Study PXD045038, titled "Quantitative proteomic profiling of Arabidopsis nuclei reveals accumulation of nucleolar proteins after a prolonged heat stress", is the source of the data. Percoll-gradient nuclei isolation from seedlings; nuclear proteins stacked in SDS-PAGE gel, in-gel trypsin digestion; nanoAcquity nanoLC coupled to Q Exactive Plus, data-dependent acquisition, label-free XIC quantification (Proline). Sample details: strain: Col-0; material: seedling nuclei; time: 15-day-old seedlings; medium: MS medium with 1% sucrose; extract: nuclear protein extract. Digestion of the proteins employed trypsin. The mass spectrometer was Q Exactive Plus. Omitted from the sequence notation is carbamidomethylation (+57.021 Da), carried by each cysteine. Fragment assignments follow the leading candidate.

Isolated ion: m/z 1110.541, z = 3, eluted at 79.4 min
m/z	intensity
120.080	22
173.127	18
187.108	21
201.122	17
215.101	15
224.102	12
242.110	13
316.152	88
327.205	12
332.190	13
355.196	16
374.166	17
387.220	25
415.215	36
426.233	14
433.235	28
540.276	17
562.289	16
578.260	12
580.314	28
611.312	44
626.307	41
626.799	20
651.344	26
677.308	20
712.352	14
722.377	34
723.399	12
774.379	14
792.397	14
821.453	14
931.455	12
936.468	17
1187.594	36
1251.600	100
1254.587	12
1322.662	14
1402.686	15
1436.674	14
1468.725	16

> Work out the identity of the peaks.
immonium F	120.080
a2+	173.127
DV-CO internal	187.108
b2+	201.122
DV internal	215.101
b3+	316.152
y3+	332.190
PSGL internal	355.196
a4+	387.220
b4+	415.215
PSGLA internal	426.233
y4+	433.235
PSGLAN internal	540.276
b5+	562.289
PFEGF internal	578.260
y5+	580.314
y12++	626.307
y6+	651.344
b6+	677.308
y7+	722.377
b7+	774.379
y8+	821.453
y19++	931.455
y9+	936.468
y12-CH4SO+	1187.594
y12+	1251.600
b11+	1254.587
y13+	1322.662
y14+	1436.674
b13+	1468.725

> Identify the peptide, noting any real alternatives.
SLDVFDPFEGFLTPSGLANAPAM[Oxidation]DVAAFTNAK 95%

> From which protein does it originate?
17.6 kDa class I heat shock protein 3 (HSP17.6C, P13853), residues 20 to 51.